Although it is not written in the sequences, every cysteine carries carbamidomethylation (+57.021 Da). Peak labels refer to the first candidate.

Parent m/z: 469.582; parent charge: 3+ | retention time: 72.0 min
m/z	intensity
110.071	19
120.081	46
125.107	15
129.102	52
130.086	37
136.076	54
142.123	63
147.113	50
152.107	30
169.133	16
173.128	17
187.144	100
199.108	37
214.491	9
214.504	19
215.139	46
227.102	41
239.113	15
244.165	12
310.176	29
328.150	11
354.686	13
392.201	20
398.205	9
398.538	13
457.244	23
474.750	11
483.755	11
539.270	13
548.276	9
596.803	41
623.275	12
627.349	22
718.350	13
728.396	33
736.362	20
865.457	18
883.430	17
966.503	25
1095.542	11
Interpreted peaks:
| m/z | ion |
|---|---|
| 110.071 | immonium H |
| 120.081 | immonium F |
| 129.102 | y1-H2O |
| 130.086 | y1-NH3 |
| 136.076 | immonium Y |
| 147.113 | y1 |
| 187.144 | a2 |
| 199.108 | int(TP) |
| 215.139 | b2 |
| 227.102 | int(PE) |
| 239.113 | int(TH) |
| 310.176 | y2 |
| 328.150 | int(TPE) |
| 398.205 | y10+++ |
| 457.244 | y3 |
| 474.750 | y8-H2O++ |
| 483.755 | y8++ |
| 539.270 | y9-H2O++ |
| 548.276 | y9++ |
| 596.803 | y10++ |
| 623.275 | int(PETHTG) |
| 627.349 | y5 |
| 728.396 | y6 |
| 865.457 | y7 |
| 966.503 | y8 |
| 1095.542 | y9 |
Leading candidate: LTPETHTGIFYK
Probability: 0.99
Other possibilities: none
Formula: C66H99N15O19
Bonds covered: 9 of 11
Observed mass: 1405.724 Da
Order not fixed by the main ion series: L1-T2, G8-I9

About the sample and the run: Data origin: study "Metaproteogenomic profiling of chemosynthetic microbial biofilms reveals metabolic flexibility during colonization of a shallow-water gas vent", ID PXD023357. The sample: organism: microbial mat metagenome (Epsilon- and Gammaproteobacteria); material: filamentous microbial biofilm; setting: shallow-water marine gas vent, about 3 m depth; extract: total protein, Laemmli buffer and urea, in-gel trypsin digest; method: label-free nanoLC-MS/MS, C18, Q Exactive HF, data-dependent acquisition. Proteins were digested with trypsin.